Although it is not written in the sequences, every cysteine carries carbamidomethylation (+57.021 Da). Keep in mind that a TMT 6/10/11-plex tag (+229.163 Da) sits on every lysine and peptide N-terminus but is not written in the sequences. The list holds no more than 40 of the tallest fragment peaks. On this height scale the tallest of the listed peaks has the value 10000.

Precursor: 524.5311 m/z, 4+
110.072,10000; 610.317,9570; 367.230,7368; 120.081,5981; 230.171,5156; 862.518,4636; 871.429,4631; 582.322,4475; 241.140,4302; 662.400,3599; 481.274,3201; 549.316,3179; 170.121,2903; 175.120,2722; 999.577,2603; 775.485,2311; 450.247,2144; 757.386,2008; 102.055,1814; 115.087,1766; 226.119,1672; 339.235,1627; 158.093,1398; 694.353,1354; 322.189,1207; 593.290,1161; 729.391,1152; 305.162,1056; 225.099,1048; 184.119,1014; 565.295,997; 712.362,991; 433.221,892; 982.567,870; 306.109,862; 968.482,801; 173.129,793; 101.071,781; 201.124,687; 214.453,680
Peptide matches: {"HNEFNPQHSLLVQFR": "99%"}
Chemical formula: C92[13C]4H144N27[15N]O25
Monoisotopic mass: 2094.0962 Da
Mass error: -0.4 ppm
Share of listed intensity explained: 90%
Protein match: Mothers against decapentaplegic homolog 5 (SMAD5, Q99717)
Protein's organism: Homo sapiens
Neutral mass: 2094.095 Da
Order taken from the database: none
Peak annotations: imm. Q at 101.071; imm. E at 102.055; imm. H at 110.072; imm. F at 120.081; y1-17 at 158.093; SL-28 internal at 173.129; y1 at 175.120; b1^2 at 184.119; SL internal at 201.124; HS internal at 225.099; PQ internal at 226.119; intact tag at 230.171; b2^2 at 241.140; y2-17 at 305.162; y2 at 322.189; a1 at 339.235; b1 at 367.230; y3-17 at 433.221; y3 at 450.247; b2 at 481.274; y4 at 549.316; a3 at 582.322; b3-17 at 593.290; b3 at 610.317; y5 at 662.400; a4 at 729.391; b4 at 757.386; y6 at 775.485; y7 at 862.518; b5 at 871.429; b6 at 968.482; y8 at 999.577

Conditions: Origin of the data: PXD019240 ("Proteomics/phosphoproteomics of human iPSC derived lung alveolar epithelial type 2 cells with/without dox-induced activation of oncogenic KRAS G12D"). The biological material was derived from Homo sapiens. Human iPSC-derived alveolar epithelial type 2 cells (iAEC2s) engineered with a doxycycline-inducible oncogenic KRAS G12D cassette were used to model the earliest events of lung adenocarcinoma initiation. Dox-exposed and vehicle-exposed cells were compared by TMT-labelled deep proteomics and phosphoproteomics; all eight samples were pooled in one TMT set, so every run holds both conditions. Experimental condition: strain: iPSC line with NKX2-1 GFP and SFTPC tdTomato reporters; material: iPSC-derived alveolar epithelial type 2 cells; genotype: doxycycline-inducible KRAS G12D in AAVS1; extract: whole proteome; tmt mix: doxycycline vs vehicle. Digestion was done with trypsin. Instrument for these spectra: Q Exactive HF-X. Multiply charged fragments may be listed at their singly charged m/z, since the data were charge-deconvoluted.